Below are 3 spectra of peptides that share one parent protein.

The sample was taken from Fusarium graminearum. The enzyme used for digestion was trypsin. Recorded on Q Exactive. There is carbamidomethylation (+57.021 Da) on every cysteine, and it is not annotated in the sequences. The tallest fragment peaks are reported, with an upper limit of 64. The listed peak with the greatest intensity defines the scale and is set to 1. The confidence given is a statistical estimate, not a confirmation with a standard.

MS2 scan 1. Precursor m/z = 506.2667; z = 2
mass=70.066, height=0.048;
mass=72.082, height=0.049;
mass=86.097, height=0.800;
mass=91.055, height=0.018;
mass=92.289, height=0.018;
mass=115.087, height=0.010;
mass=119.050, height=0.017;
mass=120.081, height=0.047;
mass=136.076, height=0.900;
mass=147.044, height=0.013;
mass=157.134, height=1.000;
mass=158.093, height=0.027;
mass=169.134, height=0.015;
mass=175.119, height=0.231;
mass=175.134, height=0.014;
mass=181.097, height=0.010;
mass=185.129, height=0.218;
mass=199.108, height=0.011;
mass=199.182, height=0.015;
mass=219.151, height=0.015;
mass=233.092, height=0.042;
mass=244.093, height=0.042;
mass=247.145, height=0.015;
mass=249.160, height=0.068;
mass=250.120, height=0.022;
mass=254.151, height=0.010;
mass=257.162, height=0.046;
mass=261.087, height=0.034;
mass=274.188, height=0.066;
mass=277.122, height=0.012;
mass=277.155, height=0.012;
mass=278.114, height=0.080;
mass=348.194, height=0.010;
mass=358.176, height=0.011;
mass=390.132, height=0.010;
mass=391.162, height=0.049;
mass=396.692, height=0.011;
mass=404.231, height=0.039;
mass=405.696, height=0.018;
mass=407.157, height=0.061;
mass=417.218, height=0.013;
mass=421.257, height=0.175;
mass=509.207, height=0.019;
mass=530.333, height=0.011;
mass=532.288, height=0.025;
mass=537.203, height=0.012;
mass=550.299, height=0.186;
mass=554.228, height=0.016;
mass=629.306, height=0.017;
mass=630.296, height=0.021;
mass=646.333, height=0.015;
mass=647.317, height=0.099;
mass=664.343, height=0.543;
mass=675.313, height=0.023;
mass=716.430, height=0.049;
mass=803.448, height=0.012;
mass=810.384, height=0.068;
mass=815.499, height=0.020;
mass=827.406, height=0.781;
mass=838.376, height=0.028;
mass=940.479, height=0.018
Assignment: ALYNEFVR (very strong, 99%)
Assignments: 72.082: imm(V), 86.097: imm(L/I), 120.081: imm(F), 136.076: imm(Y), 157.134: a2+, 158.093: y1-NH3+, 175.119: y1+, 185.129: b2+, 219.151: FV-CO internal, 244.093: NE internal, 247.145: FV internal, 249.160: LY-CO internal, 250.120: YN-CO internal, 257.162: y2-NH3+, 274.188: y2+, 277.155: LY internal, 278.114: YN internal, 348.194: b3+, 391.162: NEF internal, 404.231: y3-NH3+, 405.696: y6-NH3++, 407.157: YNE internal, 421.257: y3+, 532.288: y4-H2O+, 550.299: y4+, 554.228: YNEF internal, 646.333: y5-H2O+, 647.317: y5-NH3+, 664.343: y5+, 810.384: y6-NH3+, 827.406: y6+

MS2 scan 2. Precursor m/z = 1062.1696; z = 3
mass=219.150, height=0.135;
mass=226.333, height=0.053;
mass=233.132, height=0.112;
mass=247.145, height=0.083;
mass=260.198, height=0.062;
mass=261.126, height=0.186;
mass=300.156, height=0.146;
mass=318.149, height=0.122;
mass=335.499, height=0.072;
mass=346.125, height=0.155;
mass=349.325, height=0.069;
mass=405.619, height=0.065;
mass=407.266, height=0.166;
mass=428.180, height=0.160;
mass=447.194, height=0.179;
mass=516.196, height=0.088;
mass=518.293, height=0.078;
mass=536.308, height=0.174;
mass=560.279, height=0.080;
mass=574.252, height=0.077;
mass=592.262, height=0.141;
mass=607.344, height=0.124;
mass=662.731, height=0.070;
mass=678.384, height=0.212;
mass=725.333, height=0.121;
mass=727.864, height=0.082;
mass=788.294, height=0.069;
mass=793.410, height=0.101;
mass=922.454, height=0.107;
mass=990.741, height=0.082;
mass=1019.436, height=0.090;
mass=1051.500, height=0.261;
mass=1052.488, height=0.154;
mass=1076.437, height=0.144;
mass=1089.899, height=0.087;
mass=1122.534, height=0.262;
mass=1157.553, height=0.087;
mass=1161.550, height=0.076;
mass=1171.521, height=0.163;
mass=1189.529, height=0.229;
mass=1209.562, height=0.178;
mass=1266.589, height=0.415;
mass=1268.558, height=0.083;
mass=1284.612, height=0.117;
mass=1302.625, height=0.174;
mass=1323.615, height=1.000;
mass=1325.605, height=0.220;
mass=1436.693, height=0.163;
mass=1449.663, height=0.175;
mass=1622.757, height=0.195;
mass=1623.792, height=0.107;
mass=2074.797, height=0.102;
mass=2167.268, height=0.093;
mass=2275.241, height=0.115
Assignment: VFTEDPNTDGIIM(ox)IGEIGGSAEEDAAEFLK (very strong, 99%)
Assignments: 219.150: a2+, 233.132: IM(ox)-CO internal, 247.145: b2+, 260.198: y2+, 261.126: IM(ox) internal, 300.156: IGE internal, 318.149: M(ox)IG internal, 346.125: TED internal, 407.266: y3+, 428.180: DPNT internal, 447.194: M(ox)IGE internal, 536.308: y4+, 574.252: b5-H2O+, 592.262: b5+, 607.344: y5+, 678.384: y6+, 793.410: y7+, 922.454: y8+, 1019.436: b9+, 1051.500: y9+, 1122.534: y10+, 1161.550: a11+, 1171.521: b11-H2O+, 1189.529: b11+, 1209.562: y11+, 1266.589: y12+, 1284.612: b12-H2O+, 1302.625: b12+, 1323.615: y13+, 1436.693: y14+, 1449.663: b13+, 1622.757: y16+

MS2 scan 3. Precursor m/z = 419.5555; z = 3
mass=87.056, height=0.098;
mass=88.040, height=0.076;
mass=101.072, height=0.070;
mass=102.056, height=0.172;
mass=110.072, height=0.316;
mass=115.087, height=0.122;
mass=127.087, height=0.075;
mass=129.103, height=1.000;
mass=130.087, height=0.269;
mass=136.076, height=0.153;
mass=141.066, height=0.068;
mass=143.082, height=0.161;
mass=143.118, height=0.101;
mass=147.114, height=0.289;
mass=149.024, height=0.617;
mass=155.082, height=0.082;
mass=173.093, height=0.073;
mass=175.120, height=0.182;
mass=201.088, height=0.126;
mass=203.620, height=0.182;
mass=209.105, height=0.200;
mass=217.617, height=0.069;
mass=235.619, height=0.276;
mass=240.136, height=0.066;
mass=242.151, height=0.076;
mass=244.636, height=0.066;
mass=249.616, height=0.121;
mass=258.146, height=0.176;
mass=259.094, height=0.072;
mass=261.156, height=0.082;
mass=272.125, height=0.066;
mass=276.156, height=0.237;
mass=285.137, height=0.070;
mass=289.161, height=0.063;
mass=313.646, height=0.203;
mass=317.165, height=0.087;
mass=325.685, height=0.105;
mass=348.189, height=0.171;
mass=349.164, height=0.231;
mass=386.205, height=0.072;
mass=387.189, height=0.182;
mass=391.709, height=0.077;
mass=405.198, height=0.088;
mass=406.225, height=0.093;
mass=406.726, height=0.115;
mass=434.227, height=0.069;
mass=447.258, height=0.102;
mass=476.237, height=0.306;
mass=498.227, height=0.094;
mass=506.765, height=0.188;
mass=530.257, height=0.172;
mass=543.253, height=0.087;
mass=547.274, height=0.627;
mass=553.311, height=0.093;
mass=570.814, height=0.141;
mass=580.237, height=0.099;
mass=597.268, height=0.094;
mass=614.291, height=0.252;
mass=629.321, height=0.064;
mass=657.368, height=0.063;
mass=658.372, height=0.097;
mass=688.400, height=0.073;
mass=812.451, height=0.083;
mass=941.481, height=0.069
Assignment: RM(ox)GHAGAIVSGGK (very strong, 99%)
Assignments: 110.072: imm(H), 129.103: y1-H2O+, 130.087: y1-NH3+, 147.114: y1+, 242.151: GAI internal, 249.616: b4++, 261.156: y3+, 285.137: b5++, 313.646: b6++, 348.189: y4+, 349.164: b7++, 434.227: b4-CH4SO+, 447.258: y5+, 498.227: b4+, 688.400: y8+

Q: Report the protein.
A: Succinate--CoA ligase [ADP-forming] subunit alpha, mitochondrial (FUG_LOCUS511839, A0A4U9EPK1, Gibberella zeae).

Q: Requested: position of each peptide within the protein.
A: VFTEDPNTDGIIMIGEIGGSAEEDAAEFLK (225-254), RMGHAGAIVSGGK (279-291), ALYNEFVR (318-325).

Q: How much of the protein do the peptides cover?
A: Coverage 16% (51/329 residues).